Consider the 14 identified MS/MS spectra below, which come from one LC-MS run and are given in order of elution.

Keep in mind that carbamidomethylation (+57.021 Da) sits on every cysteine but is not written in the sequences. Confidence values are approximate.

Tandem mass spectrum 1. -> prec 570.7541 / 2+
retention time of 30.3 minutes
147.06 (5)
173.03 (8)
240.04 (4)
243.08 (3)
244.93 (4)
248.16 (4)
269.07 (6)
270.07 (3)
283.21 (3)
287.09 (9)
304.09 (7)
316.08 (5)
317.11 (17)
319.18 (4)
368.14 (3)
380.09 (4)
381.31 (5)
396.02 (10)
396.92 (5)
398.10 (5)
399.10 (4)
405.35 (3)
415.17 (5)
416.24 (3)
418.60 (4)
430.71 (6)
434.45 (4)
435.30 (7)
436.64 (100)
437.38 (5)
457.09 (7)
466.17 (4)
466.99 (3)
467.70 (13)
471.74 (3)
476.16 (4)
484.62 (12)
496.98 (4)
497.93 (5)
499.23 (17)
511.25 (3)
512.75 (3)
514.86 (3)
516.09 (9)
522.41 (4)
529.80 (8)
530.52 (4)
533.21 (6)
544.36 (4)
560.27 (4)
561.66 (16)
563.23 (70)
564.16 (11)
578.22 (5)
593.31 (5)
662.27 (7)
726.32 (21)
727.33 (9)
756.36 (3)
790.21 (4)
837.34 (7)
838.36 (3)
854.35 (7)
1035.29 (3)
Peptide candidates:
1) N[Deamidated]GNQYPM[Oxidation]ATK, probability 99%
Modified residues: deamidation on N1 and oxidation on M7
Mass error: +1.7 ppm
Backbone bonds with an ion: 8 of 9
Order not shown by the fragments: N1-G2
Assignments:
y1 147.06
b2 173.03
y2 248.16
b3-18 269.07
b3 287.09
y3 319.18
b4-17 398.10
b4 415.17
y4 466.17
y8(2+) 484.62
b5-18 560.27
parent-18(2+) 561.66
y5 563.23
y5+i 564.16
b5 578.22
y6 726.32
y6+i 727.33
y7-17 837.34
y7-17+i 838.36
y7 854.35

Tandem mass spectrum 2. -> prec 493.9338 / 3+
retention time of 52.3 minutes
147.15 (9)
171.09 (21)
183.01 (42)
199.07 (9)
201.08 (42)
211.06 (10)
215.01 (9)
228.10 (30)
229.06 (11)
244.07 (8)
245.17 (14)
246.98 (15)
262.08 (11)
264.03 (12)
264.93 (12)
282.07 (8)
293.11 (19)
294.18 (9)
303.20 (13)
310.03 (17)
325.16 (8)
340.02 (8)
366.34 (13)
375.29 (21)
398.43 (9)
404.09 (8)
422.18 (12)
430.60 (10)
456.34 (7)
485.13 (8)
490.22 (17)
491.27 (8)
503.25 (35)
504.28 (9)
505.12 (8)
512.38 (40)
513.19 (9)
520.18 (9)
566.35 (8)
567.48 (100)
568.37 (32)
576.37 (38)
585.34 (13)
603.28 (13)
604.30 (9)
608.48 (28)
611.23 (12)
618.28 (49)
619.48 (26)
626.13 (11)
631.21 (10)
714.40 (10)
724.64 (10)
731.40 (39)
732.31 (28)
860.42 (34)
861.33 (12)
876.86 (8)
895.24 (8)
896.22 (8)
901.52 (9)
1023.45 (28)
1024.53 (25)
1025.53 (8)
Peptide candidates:
1) EVVQYEIDSIRK as its M+1 isotope, probability 99%
Modified residues: none
Backbone bonds with an ion: 9 of 11
Order not shown by the fragments: E1-V2, S9-I10
Assignments:
y1 147.15
a2 201.08
b2-18 211.06
y2 303.20
y6(2+) 366.34
y7(2+) 430.60
b4 456.34
y4 503.25
y4+i 504.28
y8(2+) 512.38
y9(2+) 576.37
y5 618.28
y10(2+) 626.13
y6-17 714.40
y6 731.40
y7 860.42
y8 1023.45

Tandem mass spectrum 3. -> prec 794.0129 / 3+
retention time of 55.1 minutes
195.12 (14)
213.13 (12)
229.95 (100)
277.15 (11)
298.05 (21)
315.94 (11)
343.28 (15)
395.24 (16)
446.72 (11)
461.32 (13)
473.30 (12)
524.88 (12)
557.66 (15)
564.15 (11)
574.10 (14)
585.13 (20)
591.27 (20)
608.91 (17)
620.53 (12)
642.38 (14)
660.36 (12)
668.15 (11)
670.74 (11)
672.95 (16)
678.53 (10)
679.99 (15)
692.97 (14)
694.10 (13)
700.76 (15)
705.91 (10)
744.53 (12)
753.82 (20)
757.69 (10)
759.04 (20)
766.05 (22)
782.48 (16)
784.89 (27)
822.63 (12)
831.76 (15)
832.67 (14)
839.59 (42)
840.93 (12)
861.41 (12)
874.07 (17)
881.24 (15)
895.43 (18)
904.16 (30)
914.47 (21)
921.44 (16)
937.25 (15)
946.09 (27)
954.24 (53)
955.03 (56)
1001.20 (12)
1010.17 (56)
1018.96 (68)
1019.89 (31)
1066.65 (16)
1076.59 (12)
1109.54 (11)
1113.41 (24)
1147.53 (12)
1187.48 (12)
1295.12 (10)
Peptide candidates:
1) DNIETEYDNTAGHSIEENAEK as its M+1 isotope, probability 99%
Modified residues: none
Backbone bonds with an ion: 8 of 20
Order not shown by the fragments: D1-N2, Y7-D8, N9-A11, G12-E17, N18-K21
Assignments:
b2-17 213.13
b2 229.95
b3 343.28
y4 461.32
y10(2+) 557.66
y13(2+) 700.76
y15(2+) 839.59
y16(2+) 904.16
y17(2+) 954.24
y18-18(2+) 1010.17
y18(2+) 1018.96
y10 1113.41

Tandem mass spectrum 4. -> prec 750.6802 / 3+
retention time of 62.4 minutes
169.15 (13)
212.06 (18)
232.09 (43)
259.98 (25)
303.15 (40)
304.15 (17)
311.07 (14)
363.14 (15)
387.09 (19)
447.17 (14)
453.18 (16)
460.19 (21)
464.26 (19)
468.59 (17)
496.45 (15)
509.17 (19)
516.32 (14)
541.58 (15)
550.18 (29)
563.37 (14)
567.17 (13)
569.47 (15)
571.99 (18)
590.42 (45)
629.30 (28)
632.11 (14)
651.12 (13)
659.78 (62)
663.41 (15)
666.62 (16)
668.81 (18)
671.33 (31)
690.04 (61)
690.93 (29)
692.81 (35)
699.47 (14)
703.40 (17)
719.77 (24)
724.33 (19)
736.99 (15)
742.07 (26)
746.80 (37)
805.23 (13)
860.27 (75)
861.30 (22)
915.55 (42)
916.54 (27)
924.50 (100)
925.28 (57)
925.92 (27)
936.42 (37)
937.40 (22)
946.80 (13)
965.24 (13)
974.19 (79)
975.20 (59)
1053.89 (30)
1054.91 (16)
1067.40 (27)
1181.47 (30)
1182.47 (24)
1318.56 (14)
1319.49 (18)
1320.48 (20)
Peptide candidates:
1) AACVEGETIHNMPFEVTSEK as its M+1 isotope, probability 99%
Modified residues: only the fixed ones
Backbone bonds with an ion: 11 of 19
Order not shown by the fragments: G6-I9, P13-E15, S18-K20
Assignments:
b3 303.15
y3 363.14
y4-17 447.17
y4 464.26
y5 563.37
y11(2+) 659.78
y15(2+) 860.27
y16-18(2+) 915.55
y16(2+) 924.50
y8 936.42
y8+i 937.40
y17(2+) 974.19
y18(2+) 1053.89
y9 1067.40
y10 1181.47
y11 1318.56

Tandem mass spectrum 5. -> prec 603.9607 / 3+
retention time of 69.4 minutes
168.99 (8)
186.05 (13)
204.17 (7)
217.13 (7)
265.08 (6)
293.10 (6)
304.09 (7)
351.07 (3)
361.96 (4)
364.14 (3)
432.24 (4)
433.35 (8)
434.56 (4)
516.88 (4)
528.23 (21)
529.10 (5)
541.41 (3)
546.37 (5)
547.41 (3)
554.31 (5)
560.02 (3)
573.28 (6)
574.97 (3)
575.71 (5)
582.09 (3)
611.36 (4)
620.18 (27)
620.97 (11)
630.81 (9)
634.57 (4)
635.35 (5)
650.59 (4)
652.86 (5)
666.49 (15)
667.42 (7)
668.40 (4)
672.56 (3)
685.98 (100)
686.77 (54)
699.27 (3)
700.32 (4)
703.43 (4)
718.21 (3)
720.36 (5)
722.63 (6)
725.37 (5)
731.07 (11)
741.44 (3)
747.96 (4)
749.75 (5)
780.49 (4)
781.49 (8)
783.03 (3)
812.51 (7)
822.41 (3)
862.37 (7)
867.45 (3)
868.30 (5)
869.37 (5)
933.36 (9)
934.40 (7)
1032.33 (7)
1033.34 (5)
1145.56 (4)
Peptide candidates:
1) ANYEADIVAHNLFM[Oxidation]GK as its M+1 isotope, probability 99%
Modified residues: oxidation on M14
Backbone bonds with an ion: 12 of 15
Order not shown by the fragments: A1-N2, L12-F13, G15-K16
Assignments:
b2-17 168.99
b2 186.05
y2 204.17
y3 351.07
y9(2+) 516.88
y10(2+) 573.28
y5 611.36
y11(2+) 630.81
y12(2+) 666.49
y6 725.37
y13(2+) 731.07
y14(2+) 812.51
y7 862.37
y8 933.36
y10 1145.56

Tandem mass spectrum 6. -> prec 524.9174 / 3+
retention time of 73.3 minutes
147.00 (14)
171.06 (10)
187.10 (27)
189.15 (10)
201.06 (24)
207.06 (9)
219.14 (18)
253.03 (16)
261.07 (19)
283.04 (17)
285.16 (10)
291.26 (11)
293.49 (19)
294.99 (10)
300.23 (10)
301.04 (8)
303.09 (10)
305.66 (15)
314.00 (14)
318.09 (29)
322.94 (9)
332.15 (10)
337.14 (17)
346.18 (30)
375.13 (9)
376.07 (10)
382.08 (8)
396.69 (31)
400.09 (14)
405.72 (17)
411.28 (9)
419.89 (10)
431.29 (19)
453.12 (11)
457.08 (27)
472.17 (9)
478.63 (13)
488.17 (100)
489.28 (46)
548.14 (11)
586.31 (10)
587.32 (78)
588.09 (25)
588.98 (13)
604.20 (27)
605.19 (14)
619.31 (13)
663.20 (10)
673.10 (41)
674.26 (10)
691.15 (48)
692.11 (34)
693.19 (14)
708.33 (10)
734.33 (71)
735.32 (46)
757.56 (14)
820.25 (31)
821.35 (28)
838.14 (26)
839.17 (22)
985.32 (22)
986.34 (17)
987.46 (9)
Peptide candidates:
1) DHFGM[Oxidation]SFFVGLGNK as its M+1 isotope, probability 99%
Modified residues: oxidation on M5
Backbone bonds with an ion: 12 of 13
Order not shown by the fragments: D1-H2
Assignments:
y1 147.00
b2 253.03
y2 261.07
y3 318.09
b6(2+) 346.18
b3-18 382.08
b3 400.09
b7(2+) 419.89
y4 431.29
b4 457.08
y5 488.17
y6 587.32
b5 604.20
b5+i 605.19
a6 663.20
b6-18 673.10
b6-18+i 674.26
b6 691.15
y7 734.33
b7-18 820.25
b7 838.14
b8 985.32
b8+i 986.34

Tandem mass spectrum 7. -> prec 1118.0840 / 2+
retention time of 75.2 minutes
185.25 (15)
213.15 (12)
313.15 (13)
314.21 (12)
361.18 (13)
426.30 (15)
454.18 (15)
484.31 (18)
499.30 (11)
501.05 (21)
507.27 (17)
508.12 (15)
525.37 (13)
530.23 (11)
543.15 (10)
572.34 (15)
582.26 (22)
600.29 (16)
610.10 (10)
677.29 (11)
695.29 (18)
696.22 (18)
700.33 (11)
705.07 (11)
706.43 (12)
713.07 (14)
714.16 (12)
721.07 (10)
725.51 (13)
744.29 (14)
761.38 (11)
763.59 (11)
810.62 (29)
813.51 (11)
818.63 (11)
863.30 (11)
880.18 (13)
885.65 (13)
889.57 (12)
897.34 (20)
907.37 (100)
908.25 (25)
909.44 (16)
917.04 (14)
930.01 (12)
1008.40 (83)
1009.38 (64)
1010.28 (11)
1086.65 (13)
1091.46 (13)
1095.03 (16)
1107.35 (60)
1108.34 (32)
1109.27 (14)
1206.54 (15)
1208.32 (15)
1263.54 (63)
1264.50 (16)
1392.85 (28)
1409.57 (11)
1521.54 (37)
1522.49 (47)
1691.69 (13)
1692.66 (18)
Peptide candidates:
1) VITASAGIEEGVVTPNSTFVDK as its M+1 isotope, probability 99%
Modified residues: none
Backbone bonds with an ion: 11 of 21
Order not shown by the fragments: V1-I2, T3-A6, P15-F19, V20-K22
Assignments:
a2 185.25
b2 213.15
y3 361.18
b5-18 454.18
b6-18 525.37
b6 543.15
a7 572.34
b7-18 582.26
b7 600.29
b8-18 695.29
b8 713.07
y14(2+) 761.38
y8 907.37
y8+i 908.25
y9 1008.40
y9+i 1009.38
y10 1107.35
y11 1206.54
y12 1263.54
y12+i 1264.50
y13 1392.85
y14 1521.54
y16 1691.69

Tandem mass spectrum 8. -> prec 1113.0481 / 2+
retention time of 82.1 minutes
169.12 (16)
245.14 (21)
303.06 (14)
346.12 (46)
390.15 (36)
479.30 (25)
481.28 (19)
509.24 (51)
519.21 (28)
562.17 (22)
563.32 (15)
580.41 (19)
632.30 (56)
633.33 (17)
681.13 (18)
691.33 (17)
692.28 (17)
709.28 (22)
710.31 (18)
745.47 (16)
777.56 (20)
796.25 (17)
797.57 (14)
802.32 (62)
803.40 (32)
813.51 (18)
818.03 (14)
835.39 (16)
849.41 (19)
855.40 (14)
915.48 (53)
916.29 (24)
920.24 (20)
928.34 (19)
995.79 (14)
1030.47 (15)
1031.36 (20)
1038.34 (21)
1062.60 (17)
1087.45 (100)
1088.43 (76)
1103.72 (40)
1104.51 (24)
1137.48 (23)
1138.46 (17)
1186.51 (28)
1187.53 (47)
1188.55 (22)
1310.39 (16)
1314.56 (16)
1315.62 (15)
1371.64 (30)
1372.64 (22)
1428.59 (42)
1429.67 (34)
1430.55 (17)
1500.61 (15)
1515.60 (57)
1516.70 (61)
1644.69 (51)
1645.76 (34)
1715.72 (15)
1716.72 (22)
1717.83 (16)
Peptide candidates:
1) TPFYAESGGQVGDIGILESQR as its M+1 isotope, probability 98%
Modified residues: none
Backbone bonds with an ion: 17 of 20
Order not shown by the fragments: T1-F3, Q20-R21
Assignments:
y2 303.06
b3 346.12
y3 390.15
a4 481.28
b4 509.24
y4 519.21
b5-18 562.17
b5 580.41
y5 632.30
y5+i 633.33
b6-18 691.33
b6 709.28
y6 745.47
b7 796.25
y7 802.32
y7+i 803.40
b8-18 835.39
y17-18(2+) 849.41
y8 915.48
y8+i 916.29
y9 1030.47
b10 1038.34
y10 1087.45
y10+i 1088.43
parent-18(2+) 1103.72
b11 1137.48
b11+i 1138.46
y11 1186.51
y12 1314.56
y12+i 1315.62
y13 1371.64
y13+i 1372.64
y14 1428.59
y14+i 1429.67
y15 1515.60
y15+i 1516.70
y16 1644.69
y16+i 1645.76
y17 1715.72

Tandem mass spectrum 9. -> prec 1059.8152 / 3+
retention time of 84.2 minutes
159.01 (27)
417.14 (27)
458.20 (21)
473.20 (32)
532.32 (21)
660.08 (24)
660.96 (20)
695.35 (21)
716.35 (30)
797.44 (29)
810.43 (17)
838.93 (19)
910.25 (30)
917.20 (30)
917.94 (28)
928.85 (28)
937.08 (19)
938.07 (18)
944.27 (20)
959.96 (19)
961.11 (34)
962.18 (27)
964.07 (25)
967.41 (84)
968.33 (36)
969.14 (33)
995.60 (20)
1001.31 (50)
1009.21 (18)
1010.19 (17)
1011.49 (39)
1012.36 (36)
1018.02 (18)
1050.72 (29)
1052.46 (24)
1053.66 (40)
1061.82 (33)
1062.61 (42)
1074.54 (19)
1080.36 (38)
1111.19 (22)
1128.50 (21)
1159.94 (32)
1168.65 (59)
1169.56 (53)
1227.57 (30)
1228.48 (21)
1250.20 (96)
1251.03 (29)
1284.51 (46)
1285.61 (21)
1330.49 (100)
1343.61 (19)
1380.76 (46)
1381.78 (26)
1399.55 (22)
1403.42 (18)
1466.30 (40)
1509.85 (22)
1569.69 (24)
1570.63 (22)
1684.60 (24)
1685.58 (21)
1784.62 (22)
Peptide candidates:
1) SASGNTCYNVTTHVDGIDGFLGNTYDELR as its M+1 isotope, probability 99%
Modified residues: only the fixed ones
Backbone bonds with an ion: 18 of 28
Order not shown by the fragments: S1-A2, G4-T6, N9-V10, H13-V14, G16-I17, N23-T24, D26-R29
Assignments:
b2 159.01
y3 or b5 417.14
y4 532.32
b7-18 660.08
y5 695.35
y7 910.25
y17(2+) 961.11
y8 967.41
y8+i 968.33
y18(2+) 1011.49
parent-18(3+) 1053.66
y19(2+) 1061.82
y9 1080.36
y21(2+) 1168.65
y10 1227.57
y10+i 1228.48
y22(2+) 1250.20
y11 1284.51
y11+i 1285.61
y23(2+) 1330.49
y24(2+) or b26(2+) 1380.76
y12 1399.55
y26(2+) 1466.30
y27(2+) 1509.85
y14 1569.69
y14+i 1570.63
y15 1684.60
y15+i 1685.58

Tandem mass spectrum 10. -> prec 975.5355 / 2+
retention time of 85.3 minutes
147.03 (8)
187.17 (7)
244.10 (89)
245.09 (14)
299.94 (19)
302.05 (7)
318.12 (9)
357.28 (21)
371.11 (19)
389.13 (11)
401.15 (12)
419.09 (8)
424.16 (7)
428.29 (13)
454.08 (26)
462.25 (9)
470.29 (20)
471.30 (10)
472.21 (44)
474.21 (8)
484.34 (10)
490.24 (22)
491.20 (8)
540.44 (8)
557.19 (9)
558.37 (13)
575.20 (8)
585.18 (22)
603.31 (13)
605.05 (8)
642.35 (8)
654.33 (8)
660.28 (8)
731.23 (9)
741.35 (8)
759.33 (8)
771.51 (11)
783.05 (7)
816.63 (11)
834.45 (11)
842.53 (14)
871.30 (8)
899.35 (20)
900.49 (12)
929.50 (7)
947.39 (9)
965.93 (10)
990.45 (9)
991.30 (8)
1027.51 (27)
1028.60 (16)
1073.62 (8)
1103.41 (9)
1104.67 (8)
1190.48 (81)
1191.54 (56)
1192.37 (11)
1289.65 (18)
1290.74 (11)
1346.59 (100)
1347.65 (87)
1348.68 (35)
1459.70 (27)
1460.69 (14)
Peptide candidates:
1) TSETAIGVYQGASTLLLPK as its M+1 isotope, probability 99%
Modified residues: none
Backbone bonds with an ion: 14 of 18
Order not shown by the fragments: T1-E3, S13-L15
Assignments:
y1 147.03
y2 244.10
b3-18 299.94
b3 318.12
y3 357.28
b4-18 401.15
b4 419.09
a5 462.25
y4 470.29
b5-18 472.21
b5 490.24
b5+i 491.20
a6 575.20
b6-18 585.18
b6 603.31
b7-18 642.35
b7 660.28
a8 731.23
b8-18 741.35
b8 759.33
y7 771.51
y16(2+) 816.63
y8 842.53
y9 899.35
y9+i 900.49
parent-18(2+) 965.93
y10 1027.51
y10+i 1028.60
y11 1190.48
y11+i 1191.54
y12 1289.65
y12+i 1290.74
y13 1346.59
y13+i 1347.65
y14 1459.70
y14+i 1460.69

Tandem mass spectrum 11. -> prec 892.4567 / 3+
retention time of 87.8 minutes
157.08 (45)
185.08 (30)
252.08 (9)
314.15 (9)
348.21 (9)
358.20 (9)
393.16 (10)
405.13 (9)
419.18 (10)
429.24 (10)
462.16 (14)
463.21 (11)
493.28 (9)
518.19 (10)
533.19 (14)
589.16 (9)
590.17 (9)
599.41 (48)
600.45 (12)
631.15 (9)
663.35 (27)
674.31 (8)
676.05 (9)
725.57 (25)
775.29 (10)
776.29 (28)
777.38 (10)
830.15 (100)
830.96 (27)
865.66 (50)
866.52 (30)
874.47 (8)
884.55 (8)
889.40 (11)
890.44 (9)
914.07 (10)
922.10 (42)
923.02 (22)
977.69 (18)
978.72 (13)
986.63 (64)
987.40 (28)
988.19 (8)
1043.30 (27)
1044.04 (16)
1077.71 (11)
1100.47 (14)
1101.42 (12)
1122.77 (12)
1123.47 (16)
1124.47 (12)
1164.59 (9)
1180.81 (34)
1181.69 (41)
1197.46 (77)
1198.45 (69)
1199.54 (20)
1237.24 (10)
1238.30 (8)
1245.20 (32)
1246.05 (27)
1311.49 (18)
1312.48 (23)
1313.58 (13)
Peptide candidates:
1) ALEDCIELAPLHNPPNLIGISACR as its M+2 isotope, probability 98%
Modified residues: only the fixed ones
Backbone bonds with an ion: 15 of 23
Order not shown by the fragments: A1-L2, P10-H12, P15-N16, G19-I20, S21-R24
Assignments:
a2 157.08
b2 185.08
b3 314.15
b4 429.24
y4 493.28
b5 or y5-17 589.16
y11(2+) 599.41
y6 663.35
y7 776.29
y7+i 777.38
y15(2+) 830.15
y16(2+) 865.66
y8 889.40
y17(2+) 922.10
y18(2+) 986.63
y19(2+) 1043.30
y10 1100.47
y10+i 1101.42
y20(2+) 1123.47
y21(2+) 1180.81
y11 1197.46
y11+i 1198.45
y22(2+) 1245.20
y12 1311.49

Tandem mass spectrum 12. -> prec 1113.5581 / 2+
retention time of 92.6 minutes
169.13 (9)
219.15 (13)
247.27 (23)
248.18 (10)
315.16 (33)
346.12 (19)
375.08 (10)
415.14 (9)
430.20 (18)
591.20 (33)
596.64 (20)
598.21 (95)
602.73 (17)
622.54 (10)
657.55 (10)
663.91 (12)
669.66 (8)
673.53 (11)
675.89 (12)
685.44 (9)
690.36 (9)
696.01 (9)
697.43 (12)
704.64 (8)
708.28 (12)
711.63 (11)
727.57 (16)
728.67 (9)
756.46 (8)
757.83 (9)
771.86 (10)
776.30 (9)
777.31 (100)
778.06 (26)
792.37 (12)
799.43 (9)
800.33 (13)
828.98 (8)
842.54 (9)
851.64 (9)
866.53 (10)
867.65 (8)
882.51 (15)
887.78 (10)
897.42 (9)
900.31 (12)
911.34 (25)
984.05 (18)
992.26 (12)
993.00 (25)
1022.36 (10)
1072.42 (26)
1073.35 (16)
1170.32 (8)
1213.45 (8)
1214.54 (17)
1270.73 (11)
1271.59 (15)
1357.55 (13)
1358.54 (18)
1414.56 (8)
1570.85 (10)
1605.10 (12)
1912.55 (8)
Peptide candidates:
1) VFVAGFSCSGPQFNLAIDPAK as its M+1 isotope, probability 90%
2) VFVAGFSCSGPQFN[Deamidated]LAIDPAK, probability 5%
The 1 Da shift has two readings: isotope or deamidation.
Modified residues: only the fixed ones
Backbone bonds with an ion: 9 of 20
Order not shown by the fragments: V1-F2, A4-S7, P11-N14, L15-I17, P19-K21
Assignments (first sequence):
a2 219.15
b2 247.27
y3 315.16
b3 346.12
y4 430.20
y11-18(2+) 598.21
b7-18 690.36
b7 708.28
y7 727.57
y7+i 728.67
y11 1213.45
y12 1270.73
y13 1357.55

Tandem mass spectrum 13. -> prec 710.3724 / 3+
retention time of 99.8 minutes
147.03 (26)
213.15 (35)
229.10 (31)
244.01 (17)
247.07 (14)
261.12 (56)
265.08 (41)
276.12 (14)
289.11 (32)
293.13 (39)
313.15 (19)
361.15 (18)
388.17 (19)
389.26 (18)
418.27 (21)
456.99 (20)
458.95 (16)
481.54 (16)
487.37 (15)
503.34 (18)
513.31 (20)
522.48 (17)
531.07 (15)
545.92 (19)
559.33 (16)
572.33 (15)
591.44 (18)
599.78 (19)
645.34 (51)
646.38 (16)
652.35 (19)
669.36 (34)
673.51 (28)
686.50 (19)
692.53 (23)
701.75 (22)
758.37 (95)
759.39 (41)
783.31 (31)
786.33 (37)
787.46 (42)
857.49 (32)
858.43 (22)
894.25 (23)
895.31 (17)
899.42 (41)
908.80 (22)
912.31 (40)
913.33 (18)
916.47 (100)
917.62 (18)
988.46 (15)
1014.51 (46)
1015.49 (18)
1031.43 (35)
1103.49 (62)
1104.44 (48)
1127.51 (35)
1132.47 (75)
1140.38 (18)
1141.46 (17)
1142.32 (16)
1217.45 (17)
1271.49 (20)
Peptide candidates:
1) QAILDGANEIDMVINIGDVK as its M+1 isotope, probability 99%
Modified residues: none
Backbone bonds with an ion: 12 of 19
Order not shown by the fragments: Q1-I3, L4-A7, N15-I16, D18-V19
Assignments:
y1 147.03
y2-17 229.10
b3 313.15
y3 361.15
y4 418.27
b10(2+) or y5-18 513.31
y11-18(2+) 599.78
y6 645.34
y6+i 646.38
b7-17 652.35
b7 669.36
y12(2+) 673.51
y7 758.37
y7+i 759.39
b8 783.31
y8 857.49
y8+i 858.43
y17(2+) 908.80
b9 912.31
b9+i 913.33
y9 988.46
y10 1103.49
y10+i 1104.44
b11 1140.38
b12 1271.49

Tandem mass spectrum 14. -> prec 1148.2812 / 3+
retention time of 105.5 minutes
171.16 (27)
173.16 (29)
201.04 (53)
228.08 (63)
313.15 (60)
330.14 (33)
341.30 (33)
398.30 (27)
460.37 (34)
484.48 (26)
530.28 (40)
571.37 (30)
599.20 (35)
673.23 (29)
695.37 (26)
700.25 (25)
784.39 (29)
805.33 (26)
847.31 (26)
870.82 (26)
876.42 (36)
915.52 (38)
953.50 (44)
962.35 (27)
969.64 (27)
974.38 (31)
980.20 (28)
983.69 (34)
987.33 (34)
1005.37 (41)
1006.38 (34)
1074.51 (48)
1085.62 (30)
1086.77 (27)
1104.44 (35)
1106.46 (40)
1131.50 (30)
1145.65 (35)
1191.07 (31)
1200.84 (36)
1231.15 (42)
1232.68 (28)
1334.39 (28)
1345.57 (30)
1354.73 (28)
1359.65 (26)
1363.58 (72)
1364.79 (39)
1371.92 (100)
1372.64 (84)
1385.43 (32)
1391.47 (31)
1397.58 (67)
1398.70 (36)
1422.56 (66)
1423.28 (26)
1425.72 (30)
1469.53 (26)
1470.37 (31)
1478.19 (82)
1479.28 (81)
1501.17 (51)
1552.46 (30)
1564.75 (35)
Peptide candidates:
1) AEELGVTPLATIVSYASAGVDPSIM[Oxidation]GIGPVPASKK as its M+1 isotope, probability 90%
Modified residues: oxidation on M25
Backbone bonds with an ion: 10 of 34
Order not shown by the fragments: A1-E2, L4-V6, P8-A10, T11-V13, S14-S17, A18-D21, P22-M25, G26-V30, P31-K35
Assignments:
b2 201.04
b3 330.14
y5 530.28
b6 599.20
b7 700.25
y18(2+) 870.82
y10 953.50
y22(2+) 1074.51
y25(2+) 1231.15
y28(2+) 1371.92
y14 1397.58
y14+i 1398.70
y29(2+) 1422.56

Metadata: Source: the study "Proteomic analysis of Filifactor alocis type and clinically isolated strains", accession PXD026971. The sample was taken from Filifactor alocis. Sample details: material: cells; medium: fastidious anaerobe agar; time: 3 days; extract: tryptic digest (PreOmics iST). Proteins were digested with trypsin. Tandem mass spectra were obtained on Orbitrap Fusion by means of HCD fragmentation. Fragment tolerance: 0.5 m/z.